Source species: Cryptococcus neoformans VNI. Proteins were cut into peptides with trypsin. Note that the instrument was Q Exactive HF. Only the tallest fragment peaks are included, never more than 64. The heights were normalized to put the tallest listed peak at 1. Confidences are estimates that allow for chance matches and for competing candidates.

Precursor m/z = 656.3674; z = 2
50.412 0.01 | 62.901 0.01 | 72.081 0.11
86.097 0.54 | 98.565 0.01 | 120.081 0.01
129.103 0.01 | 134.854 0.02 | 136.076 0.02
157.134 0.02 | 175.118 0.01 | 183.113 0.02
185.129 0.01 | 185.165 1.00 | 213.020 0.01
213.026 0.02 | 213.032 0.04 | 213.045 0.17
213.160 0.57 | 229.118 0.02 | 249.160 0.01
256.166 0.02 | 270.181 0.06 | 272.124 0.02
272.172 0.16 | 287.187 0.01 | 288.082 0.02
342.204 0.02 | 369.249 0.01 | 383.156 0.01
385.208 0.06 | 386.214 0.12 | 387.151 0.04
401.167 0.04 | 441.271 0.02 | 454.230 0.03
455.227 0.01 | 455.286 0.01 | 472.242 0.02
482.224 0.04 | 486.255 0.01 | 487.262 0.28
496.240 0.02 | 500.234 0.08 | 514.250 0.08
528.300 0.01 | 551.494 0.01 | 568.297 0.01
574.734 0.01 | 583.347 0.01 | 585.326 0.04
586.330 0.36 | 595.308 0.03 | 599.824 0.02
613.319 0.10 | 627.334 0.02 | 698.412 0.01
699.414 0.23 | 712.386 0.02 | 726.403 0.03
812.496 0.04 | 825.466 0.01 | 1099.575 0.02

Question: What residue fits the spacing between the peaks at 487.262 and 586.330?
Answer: The distance between the peaks is 99.068, which fits the residue mass of valine (V), 99.068.

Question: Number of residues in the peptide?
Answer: Peptide length = 12 residues.

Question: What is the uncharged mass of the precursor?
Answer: The value is 1310.720 Da, the product of (m/z − 1.00728) and 2.

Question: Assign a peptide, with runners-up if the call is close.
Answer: IVGDDLLVTNPR (confidence 99%)

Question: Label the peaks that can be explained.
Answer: 175.12 (y1); 272.17 (y2); 386.21 (y3); 487.26 (y4); 586.33 (y5); 699.41 (y6); 812.50 (y7); 1099.58 (y10); 599.82 (y11^2); 213.16 (b2); 270.18 (b3); 385.21 (b4); 500.23 (b5); 613.32 (b6); 726.40 (b7); 825.47 (b8); 482.22 (b5-H2O); 595.31 (b6-H2O); 185.17 (a2); 472.24 (a5); 585.33 (a6); 698.41 (a7); 229.12 (int DL); 272.12 (int VGD); 288.08 (int GDD); 342.20 (int DLL); 387.15 (int VGDD); 401.17 (int GDDL); 441.27 (int DLLV); 72.08 (imm V); 86.10 (imm L/I)

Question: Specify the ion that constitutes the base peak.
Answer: The signal at m/z 185.165 is annotated a2: the first 2 residues (IV), charge 1+, minus CO.